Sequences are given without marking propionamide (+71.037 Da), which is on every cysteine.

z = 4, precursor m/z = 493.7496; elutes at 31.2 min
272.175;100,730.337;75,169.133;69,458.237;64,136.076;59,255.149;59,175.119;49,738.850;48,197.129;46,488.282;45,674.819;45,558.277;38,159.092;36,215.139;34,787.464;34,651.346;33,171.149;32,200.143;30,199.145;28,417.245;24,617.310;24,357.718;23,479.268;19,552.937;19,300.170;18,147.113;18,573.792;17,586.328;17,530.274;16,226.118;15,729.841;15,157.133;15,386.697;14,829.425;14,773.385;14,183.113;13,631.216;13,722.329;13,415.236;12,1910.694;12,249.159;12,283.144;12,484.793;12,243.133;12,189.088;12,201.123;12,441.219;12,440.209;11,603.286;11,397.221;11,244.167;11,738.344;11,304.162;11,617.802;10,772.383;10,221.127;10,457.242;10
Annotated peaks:
| m/z | ion |
|---|---|
| 175.119 | y1 |
| 304.162 | y2 |
| 458.237 | y4 |
| 586.328 | y5 |
| 357.718 | y6²⁺ |
| 415.236 | y7²⁺ |
| 530.274 | y9²⁺ |
| 573.792 | y10²⁺ |
| 617.310 | y11²⁺ |
| 674.819 | y12²⁺ |
| 738.850 | y13²⁺ |
| 558.277 | y15³⁺ |
| 300.170 | b2 |
| 397.221 | b3 |
| 729.841 | y13-H2O²⁺ |
| 730.337 | y13-NH3²⁺ |
| 272.175 | a2 |
| 169.133 | int(PV-CO) |
| 189.088 | int(ST) |
| 197.129 | int(PV) |
| 159.092 | W immonium |
Top hit: WLPVQDSSTEDKKPGER 99%
Mods: none
Formula: C85H134N24O30
Mass error: -0.2 ppm
Explained intensity: 51%
Bonds covered: 13 of 16
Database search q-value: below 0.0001
Measured neutral mass: 1970.969 Da
Order not shown by the fragments: W1-L2, T9-E10, P14-G15

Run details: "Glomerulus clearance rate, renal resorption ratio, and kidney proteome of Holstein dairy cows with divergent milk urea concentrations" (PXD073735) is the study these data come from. The material is from Bos taurus. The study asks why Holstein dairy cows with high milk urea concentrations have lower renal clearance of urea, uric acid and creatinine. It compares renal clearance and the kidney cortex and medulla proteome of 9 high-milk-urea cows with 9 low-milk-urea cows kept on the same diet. Protease for the digest: trypsin. The spectra were recorded on Q Exactive HF.